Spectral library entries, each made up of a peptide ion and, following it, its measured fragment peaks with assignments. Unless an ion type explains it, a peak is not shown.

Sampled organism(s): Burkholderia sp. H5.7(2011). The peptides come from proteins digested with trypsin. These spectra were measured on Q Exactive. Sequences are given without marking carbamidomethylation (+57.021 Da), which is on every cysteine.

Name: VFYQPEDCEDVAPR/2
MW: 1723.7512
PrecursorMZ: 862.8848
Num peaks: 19
120.0808 111 F immonium
136.0756 320 Y immonium
219.1486 273 a2
247.1436 409 b2
272.1708 97 y2
292.1285 248 internal-YQ
343.2081 116 y3
410.2050 79 b3
439.1974 41 internal-FYQ
442.2760 119 y4
557.3001 24 y5
594.2499 112 y10++
649.2783 85 y11-H2O++
846.3691 107 y7
961.3940 79 y8
1187.4980 999 y10
1298.5178 77 y11-NH3
1315.5524 27 y11
1478.5986 38 y12
Probability: 99%

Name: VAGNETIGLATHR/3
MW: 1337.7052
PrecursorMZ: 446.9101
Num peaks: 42
101.0714 65 internal-AG-CO
110.0719 86 H immonium
112.0874 18 R-NH3 immonium
129.0663 32 internal-AG
143.1181 449 a2
157.1336 69 internal-LA-CO
158.0932 27 y1-NH3
171.1132 235 b2
172.0722 126 internal-GN
175.1193 301 y1
185.1293 39 internal-LA
207.1144 38 y3++
226.0833 31 internal-NE-H2O
228.1348 26 b3
242.6354 17 y4++
243.1091 61 internal-AGN
244.0928 73 internal-NE
295.1504 17 y2-NH3
301.1143 70 internal-GNE
312.1779 72 y2
327.6891 44 y6++
372.1522 45 internal-AGNE
384.2326 16 y7++
402.1627 40 internal-GNET
413.2255 187 y3
471.2215 17 b5
484.2631 385 y4
554.2606 55 b6-H2O
555.2479 33 b6-NH3
572.2714 42 b6
575.8036 16 y11-H2O++
576.2979 34 y11-NH3++
584.8071 57 y11++
597.3487 138 y5
620.3228 55 y12++
636.3527 45 y6-H2O
637.3494 58 y6-NH3
654.3690 999 y6
750.4208 29 y7-NH3
767.4528 315 y7
868.5005 211 y8
997.5461 65 y9
Probability: 99%

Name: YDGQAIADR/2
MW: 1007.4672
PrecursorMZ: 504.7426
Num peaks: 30
84.0451 74 Q-NH3 immonium
86.0971 428 L/I immonium
101.0715 61 Q immonium
112.0875 29 R-NH3 immonium
136.0760 999 Y immonium
157.1341 41 internal-AI-CO
158.0918 38 y1-NH3
175.1194 301 y1
185.1292 22 internal-AI
186.0874 58 internal-GQ
251.1030 187 a2
257.1255 37 internal-GQA
273.1214 22 y2-NH3
279.0978 167 b2
290.1472 31 y2
301.1128 38 internal-DGQ
328.1817 27 y6-H2O++
336.1186 44 b3
344.1548 36 y3-NH3
361.1838 162 y3
372.1534 27 internal-DGQA
464.1828 19 b4
474.2674 214 y4
545.3050 363 y5
656.3427 27 y6-NH3
673.3651 54 y6
713.3560 54 y7-NH3
730.3856 395 y7
827.4073 11 y8-H2O
845.4125 230 y8
Probability: 99%

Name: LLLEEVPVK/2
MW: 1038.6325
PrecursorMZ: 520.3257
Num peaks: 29
72.0815 92 V immonium
84.0450 21 E-H2O immonium
84.0814 43 K-NH3 immonium
86.0971 999 L/I immonium
102.0555 25 E immonium
129.1026 81 y1-H2O
130.0867 32 y1-NH3
147.1131 107 y1
169.1336 45 internal-VP-CO
197.1288 59 internal-VP
199.1808 590 a2
215.1391 61 internal-LE-CO
227.1757 265 b2
243.1341 74 internal-LE
246.1817 19 y2
259.0918 14 internal-EE
325.2227 17 y3-H2O
343.2343 519 y3
358.1592 17 internal-EEV
372.1765 90 internal-LEE
407.2379 14 y7++
442.3034 89 y4
471.2440 26 internal-LEEV
485.2635 14 internal-LLEE
571.3448 74 y5
682.3776 21 y6-H2O
700.3898 173 y6
813.4731 322 y7
926.5627 40 y8
Probability: 99%

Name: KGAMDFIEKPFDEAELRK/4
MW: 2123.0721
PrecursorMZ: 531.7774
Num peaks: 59
147.1133 195 y1
169.0983 52 b2-NH3
173.0927 94 internal-EA-CO
186.1248 62 b2
200.1398 52 y3-NH3++
201.0878 121 internal-EA
215.1403 55 internal-IE-CO
217.1342 347 internal-PF-CO
233.1659 126 internal-FI-CO
235.1079 120 internal-DF-CO
240.1346 736 b3-NH3
243.1341 52 internal-IE
245.1294 187 internal-PF
247.0757 159 internal-MD
258.1466 109 internal-EK
261.1595 62 internal-FI
263.1033 129 internal-DF
264.1695 106 y4-H2O++
303.2137 127 y2
308.6931 327 y5++
360.1552 381 internal-PFD
364.2075 262 y6-H2O++
373.2173 119 y6++
388.2016 127 b4
416.2988 696 y3
485.2187 155 b5-H2O
486.2031 303 b5-NH3
489.1954 52 internal-PFDE
503.2292 658 b5
527.5206 117 precursor-NH3++++
527.7694 113 precursor-NH3++++ 13C
543.7831 107 y9-H2O++
545.3425 706 y4
552.7891 936 y9++
607.8317 51 y10-H2O++
616.3789 563 y5
616.8391 268 y10++
632.2840 107 b6-H2O
632.8158 87 b11++
633.2709 209 b6-NH3
650.2982 901 b6
672.3544 223 y11-H2O++
681.3563 303 y11++
681.8348 181 b12-NH3++
690.3395 298 b12++
727.4150 175 y6-H2O
735.3840 172 a7
737.9029 206 y12++
745.4254 374 y6
754.8586 118 b13++
763.3817 297 b7
811.4268 149 y13++
868.9457 164 y14++
892.4202 236 b8
1007.5225 266 y8
1020.5173 110 b9
1086.5635 62 y9-H2O
1087.5513 53 y9-NH3
1104.5719 999 y9
Probability: 99%